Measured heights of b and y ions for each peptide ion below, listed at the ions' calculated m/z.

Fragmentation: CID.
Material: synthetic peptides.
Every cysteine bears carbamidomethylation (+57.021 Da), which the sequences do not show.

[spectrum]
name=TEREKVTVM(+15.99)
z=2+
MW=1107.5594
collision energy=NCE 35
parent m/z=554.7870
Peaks
166.053 (rel. int. 37) (y1);
231.098 (rel. int. 7) (b2);
265.122 (rel. int. 25) (y2);
297.170 (rel. int. 2) (y5^2);
322.672 (rel. int. 5) (b5^2);
366.169 (rel. int. 11) (y3);
372.206 (rel. int. 16) (b6^2);
387.199 (rel. int. 10) (b3);
422.730 (rel. int. 27) (b7^2);
439.742 (rel. int. 47) (y7^2);
465.238 (rel. int. 12) (y4);
472.264 (rel. int. 100) (b8^2);
504.263 (rel. int. 14) (y8^2);
516.241 (rel. int. 17) (b4);
593.333 (rel. int. 5) (y5);
644.336 (rel. int. 47) (b5);
722.375 (rel. int. 5) (y6);
743.405 (rel. int. 84) (b6);
844.452 (rel. int. 30) (b7);
878.476 (rel. int. 4) (y7);
943.521 (rel. int. 93) (b8)

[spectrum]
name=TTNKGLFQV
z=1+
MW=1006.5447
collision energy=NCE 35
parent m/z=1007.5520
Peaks
317.146 (rel. int. 2) (b3);
393.213 (rel. int. 2) (y3);
445.241 (rel. int. 10) (b4);
502.262 (rel. int. 6) (b5);
506.297 (rel. int. 1) (y4);
563.319 (rel. int. 2) (y5);
615.346 (rel. int. 51) (b6);
691.414 (rel. int. 27) (y6);
762.414 (rel. int. 100) (b7);
805.457 (rel. int. 35) (y7);
890.473 (rel. int. 85) (b8);
906.504 (rel. int. 2) (y8)

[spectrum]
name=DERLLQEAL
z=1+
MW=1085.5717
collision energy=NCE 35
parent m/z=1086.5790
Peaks
401.178 (rel. int. 2) (b3);
460.240 (rel. int. 1) (y4);
514.262 (rel. int. 1) (b4);
573.324 (rel. int. 1) (y5);
627.346 (rel. int. 1) (b5);
686.408 (rel. int. 1) (y6);
755.405 (rel. int. 3) (b6);
842.509 (rel. int. 18) (y7);
884.447 (rel. int. 13) (b7);
955.484 (rel. int. 5) (b8);
971.552 (rel. int. 100) (y8)

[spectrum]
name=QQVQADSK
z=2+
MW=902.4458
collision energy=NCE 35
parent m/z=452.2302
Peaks
147.113 (rel. int. 8) (y1);
234.145 (rel. int. 66) (y2);
257.124 (rel. int. 5) (b2);
349.172 (rel. int. 58) (y3);
356.193 (rel. int. 22) (b3);
420.209 (rel. int. 100) (y4);
548.267 (rel. int. 53) (y5);
647.336 (rel. int. 25) (y6);
670.315 (rel. int. 43) (b6);
757.348 (rel. int. 2) (b7);
775.394 (rel. int. 23) (y7)

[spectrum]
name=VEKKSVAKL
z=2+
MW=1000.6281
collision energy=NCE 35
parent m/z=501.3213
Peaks
229.118 (rel. int. 3) (b2);
243.158 (rel. int. 5) (b4^2);
259.171 (rel. int. 4) (y5^2);
260.197 (rel. int. 4) (y2);
323.218 (rel. int. 1) (y6^2);
331.234 (rel. int. 3) (y3);
336.208 (rel. int. 5) (b6^2);
357.213 (rel. int. 2) (b3);
371.727 (rel. int. 43) (b7^2);
387.266 (rel. int. 15) (y7^2);
430.302 (rel. int. 2) (y4);
435.774 (rel. int. 100) (b8^2);
485.308 (rel. int. 3) (b4);
517.334 (rel. int. 3) (y5);
572.340 (rel. int. 1) (b5);
645.429 (rel. int. 6) (y6);
671.409 (rel. int. 12) (b6);
742.446 (rel. int. 21) (b7);
773.524 (rel. int. 8) (y7);
870.541 (rel. int. 9) (b8);
902.567 (rel. int. 1) (y8)

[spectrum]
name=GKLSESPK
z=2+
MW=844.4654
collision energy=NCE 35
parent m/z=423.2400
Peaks
147.113 (rel. int. 8) (y1);
186.124 (rel. int. 31) (b2);
244.166 (rel. int. 5) (y2);
258.145 (rel. int. 4) (b5^2);
274.140 (rel. int. 1) (y5^2);
299.208 (rel. int. 12) (b3);
331.198 (rel. int. 21) (y3);
350.187 (rel. int. 5) (b7^2);
386.240 (rel. int. 8) (b4);
394.729 (rel. int. 26) (y7^2);
460.240 (rel. int. 7) (y4);
515.282 (rel. int. 14) (b5);
547.272 (rel. int. 46) (y5);
602.314 (rel. int. 8) (b6);
660.356 (rel. int. 100) (y6);
699.367 (rel. int. 6) (b7);
788.451 (rel. int. 1) (y7)

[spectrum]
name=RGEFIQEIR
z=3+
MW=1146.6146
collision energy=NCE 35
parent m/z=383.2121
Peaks
172.090 (rel. int. 1) (b3^2);
175.119 (rel. int. 4) (y1);
209.126 (rel. int. 1) (y3^2);
214.130 (rel. int. 1) (b2);
245.624 (rel. int. 2) (b4^2);
273.156 (rel. int. 21) (y4^2);
288.203 (rel. int. 17) (y2);
302.166 (rel. int. 47) (b5^2);
329.698 (rel. int. 4) (y5^2);
343.172 (rel. int. 2) (b3);
366.195 (rel. int. 38) (b6^2);
403.232 (rel. int. 1) (y6^2);
417.246 (rel. int. 40) (y3);
430.717 (rel. int. 9) (b7^2);
467.753 (rel. int. 1) (y7^2);
487.259 (rel. int. 3) (b8^2);
490.241 (rel. int. 66) (b4);
496.264 (rel. int. 1) (y8^2);
545.304 (rel. int. 100) (y4);
603.325 (rel. int. 24) (b5);
658.388 (rel. int. 1) (y5);
731.383 (rel. int. 1) (b6);
860.426 (rel. int. 1) (b7)

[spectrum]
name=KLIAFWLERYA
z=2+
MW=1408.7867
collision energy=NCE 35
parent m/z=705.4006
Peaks
242.186 (rel. int. 6) (b2);
253.118 (rel. int. 3) (y2);
287.192 (rel. int. 1) (b5^2);
326.177 (rel. int. 1) (y5^2);
355.270 (rel. int. 14) (b3);
380.231 (rel. int. 1) (b6^2);
409.219 (rel. int. 30) (y3);
419.216 (rel. int. 1) (y6^2);
426.307 (rel. int. 22) (b4);
492.751 (rel. int. 1) (y7^2);
501.295 (rel. int. 1) (b8^2);
528.269 (rel. int. 3) (y8^2);
538.262 (rel. int. 33) (y4);
573.376 (rel. int. 38) (b5);
579.345 (rel. int. 82) (b9^2);
641.353 (rel. int. 4) (y10^2);
651.346 (rel. int. 53) (y5);
660.877 (rel. int. 100) (b10^2);
759.455 (rel. int. 22) (b6);
837.425 (rel. int. 97) (y6);
872.539 (rel. int. 22) (b7);
984.494 (rel. int. 88) (y7);
1001.582 (rel. int. 19) (b8);
1055.531 (rel. int. 88) (y8);
1157.683 (rel. int. 6) (b9);
1168.615 (rel. int. 75) (y9);
1281.699 (rel. int. 43) (y10);
1320.746 (rel. int. 1) (b10)

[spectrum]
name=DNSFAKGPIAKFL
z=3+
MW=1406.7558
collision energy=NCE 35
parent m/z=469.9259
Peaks
132.102 (rel. int. 1) (y1);
204.136 (rel. int. 1) (y3^2);
230.077 (rel. int. 15) (b2);
279.170 (rel. int. 2) (y2);
296.197 (rel. int. 1) (y5^2);
317.109 (rel. int. 3) (b3);
332.158 (rel. int. 1) (b6^2);
344.723 (rel. int. 8) (y6^2);
360.669 (rel. int. 1) (b7^2);
373.234 (rel. int. 6) (y7^2);
407.265 (rel. int. 3) (y3);
409.196 (rel. int. 1) (b8^2);
437.281 (rel. int. 5) (y8^2);
464.178 (rel. int. 7) (b4);
465.738 (rel. int. 1) (b9^2);
472.800 (rel. int. 4) (y9^2);
478.302 (rel. int. 8) (y4);
501.256 (rel. int. 1) (b10^2);
535.215 (rel. int. 1) (b5);
546.334 (rel. int. 22) (y10^2);
565.304 (rel. int. 1) (b11^2);
589.850 (rel. int. 100) (y11^2);
591.386 (rel. int. 7) (y5);
638.838 (rel. int. 6) (b12^2);
663.310 (rel. int. 1) (b6);
688.439 (rel. int. 1) (y6);
720.331 (rel. int. 1) (b7);
745.461 (rel. int. 3) (y7);
817.384 (rel. int. 1) (b8);
873.556 (rel. int. 1) (y8);
944.593 (rel. int. 1) (y9);
1001.505 (rel. int. 1) (b10);
1091.661 (rel. int. 1) (y10)

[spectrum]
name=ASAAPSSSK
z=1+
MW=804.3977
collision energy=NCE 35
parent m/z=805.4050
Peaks
230.114 (rel. int. 1) (b3);
234.145 (rel. int. 1) (y2);
301.151 (rel. int. 1) (b4);
321.177 (rel. int. 4) (y3);
398.203 (rel. int. 1) (b5);
408.209 (rel. int. 3) (y4);
485.235 (rel. int. 1) (b6);
505.262 (rel. int. 100) (y5);
572.267 (rel. int. 4) (b7);
576.299 (rel. int. 18) (y6);
647.336 (rel. int. 11) (y7);
659.299 (rel. int. 3) (b8);
734.368 (rel. int. 3) (y8)

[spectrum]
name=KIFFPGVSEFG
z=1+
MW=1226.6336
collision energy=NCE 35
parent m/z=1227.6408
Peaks
352.150 (rel. int. 1) (y3);
389.255 (rel. int. 1) (b3);
439.182 (rel. int. 1) (y4);
536.323 (rel. int. 3) (b4);
538.251 (rel. int. 1) (y5);
595.272 (rel. int. 1) (y6);
633.376 (rel. int. 2) (b5);
690.397 (rel. int. 2) (b6);
692.325 (rel. int. 100) (y7);
789.466 (rel. int. 33) (b7);
839.393 (rel. int. 33) (y8);
876.498 (rel. int. 11) (b8);
986.462 (rel. int. 5) (y9);
1005.540 (rel. int. 33) (b9);
1099.546 (rel. int. 2) (y10);
1152.609 (rel. int. 45) (b10)

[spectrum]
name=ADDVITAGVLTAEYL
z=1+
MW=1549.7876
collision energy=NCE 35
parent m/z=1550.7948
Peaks
495.245 (rel. int. 1) (y4);
514.251 (rel. int. 1) (b5);
596.293 (rel. int. 2) (y5);
615.298 (rel. int. 2) (b6);
686.336 (rel. int. 3) (b7);
709.377 (rel. int. 3) (y6);
743.357 (rel. int. 3) (b8);
808.445 (rel. int. 3) (y7);
842.425 (rel. int. 22) (b9);
865.467 (rel. int. 9) (y8);
936.504 (rel. int. 3) (y9);
955.509 (rel. int. 23) (b10);
1037.551 (rel. int. 11) (y10);
1056.557 (rel. int. 21) (b11);
1127.594 (rel. int. 24) (b12);
1150.635 (rel. int. 5) (y11);
1249.704 (rel. int. 1) (y12);
1256.637 (rel. int. 68) (b13);
1364.731 (rel. int. 1) (y13);
1419.700 (rel. int. 100) (b14);
1479.758 (rel. int. 1) (y14)